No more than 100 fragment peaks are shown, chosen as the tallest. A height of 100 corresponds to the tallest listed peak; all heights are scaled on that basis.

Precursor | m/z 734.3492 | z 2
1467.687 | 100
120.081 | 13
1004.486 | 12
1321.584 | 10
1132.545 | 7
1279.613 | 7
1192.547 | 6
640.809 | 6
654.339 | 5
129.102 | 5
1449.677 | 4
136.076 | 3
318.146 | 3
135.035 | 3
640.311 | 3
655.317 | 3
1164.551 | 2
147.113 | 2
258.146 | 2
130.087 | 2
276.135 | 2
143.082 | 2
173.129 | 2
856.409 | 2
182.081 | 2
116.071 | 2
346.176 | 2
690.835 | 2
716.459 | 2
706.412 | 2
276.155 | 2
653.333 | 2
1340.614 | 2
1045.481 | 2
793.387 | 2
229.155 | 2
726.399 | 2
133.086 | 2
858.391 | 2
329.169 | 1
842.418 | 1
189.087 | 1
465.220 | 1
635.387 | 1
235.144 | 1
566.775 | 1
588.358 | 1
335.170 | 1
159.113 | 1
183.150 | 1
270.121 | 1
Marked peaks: 147.113 (y1), 276.155 (y2), 726.399 (y5), 1004.486 (y7), 1132.545 (y8), 566.775 (y8^2+), 1279.613 (y9), 640.311 (y9^2+), 690.835 (y10^2+), 189.087 (b2), 1045.481 (b8), 1192.547 (b9), 1321.584 (b10), 129.102 (y1-18), 130.087 (y1-17), 258.146 (y2-18), 318.146 (b3-18), 1164.551 (a9), 1467.687 (parent), 120.081 (F immonium), 136.076 (Y immonium)
Best match: STFQYDRFFEK (0.99)
PTMs: none; Chemical formula: C69H94N16O20; Bonds covered: 8 of 10; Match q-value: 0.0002; Source protein: 5-aminolevulinate synthase, non-specific, mitochondrial (ALAS1, P13196); Organism: Homo sapiens; Observed mass: 1466.684 Da

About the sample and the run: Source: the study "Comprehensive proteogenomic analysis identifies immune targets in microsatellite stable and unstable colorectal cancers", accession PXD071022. Biological source: Homo sapiens. Experimental condition: material: primary tumor tissue (colon); clinical group: colorectal adenocarcinoma; extract: HLA class I peptides (W6/32 immunoprecipitation). These peptides were analyzed without prior protease digestion. The experiment used Orbitrap Ascend as its mass spectrometer.